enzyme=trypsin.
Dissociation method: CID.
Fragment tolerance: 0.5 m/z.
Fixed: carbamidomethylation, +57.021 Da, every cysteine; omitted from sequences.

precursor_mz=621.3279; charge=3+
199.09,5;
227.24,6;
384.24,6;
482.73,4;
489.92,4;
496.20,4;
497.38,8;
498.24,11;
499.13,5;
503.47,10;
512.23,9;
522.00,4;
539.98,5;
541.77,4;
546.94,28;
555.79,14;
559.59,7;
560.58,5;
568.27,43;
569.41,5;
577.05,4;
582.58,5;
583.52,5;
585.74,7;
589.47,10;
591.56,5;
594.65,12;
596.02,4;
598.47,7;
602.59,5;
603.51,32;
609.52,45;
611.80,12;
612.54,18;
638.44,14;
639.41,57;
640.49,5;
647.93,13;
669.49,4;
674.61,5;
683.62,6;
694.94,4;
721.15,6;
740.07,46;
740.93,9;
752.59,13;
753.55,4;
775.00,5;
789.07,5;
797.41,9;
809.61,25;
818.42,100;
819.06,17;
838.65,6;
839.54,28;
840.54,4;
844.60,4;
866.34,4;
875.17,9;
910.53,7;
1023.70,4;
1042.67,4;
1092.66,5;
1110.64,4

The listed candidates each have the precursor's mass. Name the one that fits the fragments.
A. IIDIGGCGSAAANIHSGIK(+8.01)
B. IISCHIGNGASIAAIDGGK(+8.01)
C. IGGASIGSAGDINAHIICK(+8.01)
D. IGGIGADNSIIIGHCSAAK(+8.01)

Chosen: B (IISCHIGNGASIAAIDGGK(+8.01)).

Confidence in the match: near certain
Assignments: 818.42 is y(17)^2+ | 639.41 is y(7) | 740.07 is b(15)^2+ | 568.27 is y(6) | 603.51 is b(12)-H2O^2+ | 546.94 is b(11)-H2O^2+ | 839.54 is y(9) | 809.61 is y(17)-H2O^2+ | 612.54 is b(12)^2+ | 555.79 is b(11)^2+ | 647.93 is b(13)^2+ | 752.59 is y(8) | 503.47 is b(10)-H2O^2+ | 512.23 is b(10)^2+ | 797.41 is b(16)^2+ | 875.17 is y(18)^2+ | 497.38 is y(5) | 910.53 is y(10) | 384.24 is y(4) | 227.24 is b(2) | 683.62 is b(14)^2+ | 640.49 is y(7) iso1 | 569.41 is y(6) iso1 | 775.00 is y(16)^2+ | 1023.70 is b(10) | 1110.64 is b(11) | 840.54 is y(9) iso1 | 694.94 is y(15)^2+ | 753.55 is y(8) iso1